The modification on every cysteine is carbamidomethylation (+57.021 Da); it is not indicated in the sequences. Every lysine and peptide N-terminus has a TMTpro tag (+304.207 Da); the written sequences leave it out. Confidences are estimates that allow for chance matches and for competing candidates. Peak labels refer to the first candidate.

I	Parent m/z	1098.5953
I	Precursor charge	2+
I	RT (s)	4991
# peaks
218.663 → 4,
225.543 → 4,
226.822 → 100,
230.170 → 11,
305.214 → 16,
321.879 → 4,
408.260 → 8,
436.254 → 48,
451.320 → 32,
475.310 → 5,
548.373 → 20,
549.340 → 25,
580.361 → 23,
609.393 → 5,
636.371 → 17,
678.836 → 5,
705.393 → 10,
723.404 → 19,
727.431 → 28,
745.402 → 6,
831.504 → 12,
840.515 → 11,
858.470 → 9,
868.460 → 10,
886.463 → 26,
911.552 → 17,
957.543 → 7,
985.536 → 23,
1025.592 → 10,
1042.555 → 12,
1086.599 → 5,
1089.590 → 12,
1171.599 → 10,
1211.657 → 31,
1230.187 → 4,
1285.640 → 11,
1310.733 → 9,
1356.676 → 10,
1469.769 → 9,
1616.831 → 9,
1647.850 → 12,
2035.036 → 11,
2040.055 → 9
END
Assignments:
- 305.214: tag ion
- 408.260: a1
- 436.254: b1
- 451.320: y1
- 549.340: b2
- 580.361: y2
- 636.371: b3
- 705.393: b4-H2O
- 723.404: b4
- 727.431: y3
- 840.515: y4
- 858.470: a5
- 868.460: b5-H2O
- 886.463: b5
- 911.552: y5
- 957.543: a6
- 985.536: b6
- 1025.592: y6
- 1042.555: b7
- 1089.590: precursor-H2O++
- 1171.599: b8
- 1211.657: y8
- 1285.640: b9
- 1310.733: y9
- 1356.676: b10
- 1469.769: b11
- 1616.831: b12
- 1647.850: y12
Top candidate: MISSYVGENALFEK
Posterior probability: 99%
Formula: C87[13C]14H160N18[15N]4O29S | Precursor error: -1.5 ppm | Matched intensity: 69%

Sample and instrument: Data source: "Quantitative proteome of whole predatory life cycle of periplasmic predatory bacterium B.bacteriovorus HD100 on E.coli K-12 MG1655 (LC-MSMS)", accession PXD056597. The sample was prepared from Bdellovibrio bacteriovorus HD100. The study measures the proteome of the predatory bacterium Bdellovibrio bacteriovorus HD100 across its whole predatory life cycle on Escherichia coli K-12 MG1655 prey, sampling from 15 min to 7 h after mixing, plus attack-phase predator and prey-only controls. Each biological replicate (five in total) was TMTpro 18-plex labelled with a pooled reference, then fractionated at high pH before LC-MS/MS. Experimental condition: strain: HD100 and K-12 MG1655; material: cell pellet; genotype: wild type; medium: Ca/HEPES buffer. The sample was digested using trypsin. What were the spectra measured on? Orbitrap Fusion Lumos.